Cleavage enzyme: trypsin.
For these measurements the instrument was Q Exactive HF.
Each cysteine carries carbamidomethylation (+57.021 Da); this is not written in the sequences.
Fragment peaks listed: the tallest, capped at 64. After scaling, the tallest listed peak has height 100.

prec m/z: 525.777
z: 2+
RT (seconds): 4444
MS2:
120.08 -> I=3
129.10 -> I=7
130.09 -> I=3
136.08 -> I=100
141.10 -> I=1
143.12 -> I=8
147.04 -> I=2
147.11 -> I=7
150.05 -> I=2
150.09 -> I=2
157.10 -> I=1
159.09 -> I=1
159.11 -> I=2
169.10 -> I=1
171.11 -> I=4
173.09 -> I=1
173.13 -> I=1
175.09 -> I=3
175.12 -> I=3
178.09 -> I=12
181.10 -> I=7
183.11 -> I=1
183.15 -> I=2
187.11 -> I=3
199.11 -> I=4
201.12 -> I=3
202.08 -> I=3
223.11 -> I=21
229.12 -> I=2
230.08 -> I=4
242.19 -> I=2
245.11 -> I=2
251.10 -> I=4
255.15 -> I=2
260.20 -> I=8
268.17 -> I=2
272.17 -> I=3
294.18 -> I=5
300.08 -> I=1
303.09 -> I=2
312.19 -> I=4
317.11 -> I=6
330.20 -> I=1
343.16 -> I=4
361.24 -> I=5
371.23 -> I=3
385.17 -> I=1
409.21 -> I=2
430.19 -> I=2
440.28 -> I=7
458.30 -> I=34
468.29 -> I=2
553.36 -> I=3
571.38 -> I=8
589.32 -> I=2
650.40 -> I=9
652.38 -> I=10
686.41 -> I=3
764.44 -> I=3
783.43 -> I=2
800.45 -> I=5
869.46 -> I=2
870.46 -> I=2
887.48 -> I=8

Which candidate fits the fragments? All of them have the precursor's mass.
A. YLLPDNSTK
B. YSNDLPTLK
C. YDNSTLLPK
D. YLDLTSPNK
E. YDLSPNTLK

The answer is B. Per candidate, the matched b and y ions number 2 for A, 9 for B, 3 for C, 2 for D and 4 for E.

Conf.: 99%
Labelled peaks:
* 147.11 = y(1)
* 260.20 = y(2)
* 361.24 = y(3)
* 458.30 = y(4)
* 571.38 = y(5)
* 686.41 = y(6)
* 800.45 = y(7)
* 887.48 = y(8)
* 251.10 = b(2)
* 129.10 = y(1)-H2O
* 130.09 = y(1)-NH3
* 242.19 = y(2)-H2O
* 783.43 = y(7)-NH3
* 870.46 = y(8)-NH3
* 223.11 = a(2)
* 171.11 = int. PT-CO
* 181.10 = int. PT-H2O
* 199.11 = int. PT
* 201.12 = int. DL-CO
* 202.08 = int. SN
* 229.12 = int. DL
* 230.08 = int. ND
* 294.18 = int. LPT-H2O
* 312.19 = int. LPT
* 317.11 = int. SND
* 343.16 = int. NDL
* 430.19 = int. SNDL
* 136.08 = imm Y